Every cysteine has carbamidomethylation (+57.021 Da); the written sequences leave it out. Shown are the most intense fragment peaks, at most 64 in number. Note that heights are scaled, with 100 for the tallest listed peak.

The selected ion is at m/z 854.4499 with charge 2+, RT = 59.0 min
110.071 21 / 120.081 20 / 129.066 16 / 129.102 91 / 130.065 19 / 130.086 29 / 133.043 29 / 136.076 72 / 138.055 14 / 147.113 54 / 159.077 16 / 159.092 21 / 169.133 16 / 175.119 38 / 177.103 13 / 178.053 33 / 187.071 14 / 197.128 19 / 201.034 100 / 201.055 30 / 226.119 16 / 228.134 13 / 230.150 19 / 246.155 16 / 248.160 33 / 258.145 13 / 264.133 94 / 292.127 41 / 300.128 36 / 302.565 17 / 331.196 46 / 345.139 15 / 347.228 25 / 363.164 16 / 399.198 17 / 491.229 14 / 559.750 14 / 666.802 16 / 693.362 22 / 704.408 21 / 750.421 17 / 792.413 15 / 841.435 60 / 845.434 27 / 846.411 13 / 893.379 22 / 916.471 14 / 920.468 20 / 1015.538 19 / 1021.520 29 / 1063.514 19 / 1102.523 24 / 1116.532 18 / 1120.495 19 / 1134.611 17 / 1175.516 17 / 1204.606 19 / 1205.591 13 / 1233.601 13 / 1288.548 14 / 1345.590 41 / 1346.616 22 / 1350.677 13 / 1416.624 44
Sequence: KTQDTLTQVCSVVTK (99%)
Elemental formula: C71H126N20O26S | Precursor error: -1.2 ppm | Share of listed intensity explained: 25% | Backbone bonds with an ion: 9 of 14 | Protein match: N-acetylneuraminate lyase (GEV33_004744, A0A8J6LFD9) | Position in protein: 240-254 | Species: Tenebrio molitor | Residues whose order the peaks leave open: K1-T2, D4-T5, T7-Q8, C10-V12
Peaks accounted for:
129.102  y(1)-H2O
130.086  y(1)-NH3
133.043  C(cam) immonium
147.113  y(1)
230.150  b(2)
248.160  y(2)
347.228  y(3)
693.362  y(6)
845.434  p-H2O 2+
916.471  b(8)
1015.538  b(9)
1021.520  y(9)
1134.611  y(10)
1350.677  y(12)

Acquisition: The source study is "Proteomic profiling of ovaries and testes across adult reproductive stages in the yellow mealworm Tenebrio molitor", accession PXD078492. The biological material was derived from Tenebrio molitor. Sample conditions: material: ovary; time: 1 days post-eclosion. Cleavage enzyme: trypsin. Instrument = Q Exactive HF; fragmentation = HCD.